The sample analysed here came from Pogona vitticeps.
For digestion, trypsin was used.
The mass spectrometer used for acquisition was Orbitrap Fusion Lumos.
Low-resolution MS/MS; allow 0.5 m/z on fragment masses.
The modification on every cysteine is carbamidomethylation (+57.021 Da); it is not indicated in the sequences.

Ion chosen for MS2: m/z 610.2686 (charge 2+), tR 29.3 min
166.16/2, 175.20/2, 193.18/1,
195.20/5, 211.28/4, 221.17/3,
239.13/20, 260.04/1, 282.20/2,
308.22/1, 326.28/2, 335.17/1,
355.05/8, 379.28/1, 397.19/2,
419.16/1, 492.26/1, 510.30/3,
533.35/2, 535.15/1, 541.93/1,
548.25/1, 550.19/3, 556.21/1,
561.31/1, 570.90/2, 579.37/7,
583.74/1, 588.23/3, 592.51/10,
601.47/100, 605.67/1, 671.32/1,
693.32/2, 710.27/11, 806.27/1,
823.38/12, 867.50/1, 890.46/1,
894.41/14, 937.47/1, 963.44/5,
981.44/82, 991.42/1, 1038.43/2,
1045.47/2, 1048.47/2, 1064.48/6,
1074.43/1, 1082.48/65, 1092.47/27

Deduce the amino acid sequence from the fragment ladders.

With m/z 610.2686 and charge 2+, the precursor has a neutral mass of 1218.523 Da.

From the C-terminus, the y series, with water plus one proton (19.018) as its origin:
y2 335.17: +316.15 = maybe C(+57.02) + R; order not shown
y4 550.19: +215.02 = maybe K/Q + S, or N + T; order not shown
y5 710.27: +160.08 = C(+57.02)
y6 823.38: +113.11 = L/I
y7 894.41: +71.03 = A
y8 981.44: +87.03 = S
y9 1082.48: +101.04 = T
Last y ion to MH+: 137.05 = H

The b series is read from the N-terminus and starts from a proton (1.007):
b2 239.13: +238.12 = maybe H + T; order not shown
b(n) 510.30: +271.17 = maybe D + R; order not shown
b(n) 1045.47: +535.17 = an unassigned stretch
MH+ less water exceeds the last b ion by 156.05, corresponding to R

The complement of y 335.17 lies 160.10 from b 1045.47: C(+57.02)

The steps fix HTSALC{215.02}CR, where a mass stands for residues that they leave open. Leu and Ile weigh the same, so both are written L.

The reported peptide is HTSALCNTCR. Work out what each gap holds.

The gap of 215.02 is NT, calculated 215.091.
Total: 1218.523 Da calculated, 1218.523 Da from the precursor.

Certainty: very high, 99%
Matched peaks:
  211.28 a2
  221.17 b2-H2O
  239.13 b2
  335.17 y2
  510.30 b5
  550.19 y4
  601.47 precursor-H2O²⁺
  693.32 y5-NH3
  710.27 y5
  823.38 y6
  894.41 y7
  963.44 y8-H2O
  981.44 y8
  1045.47 b9
  1064.48 y9-H2O
  1082.48 y9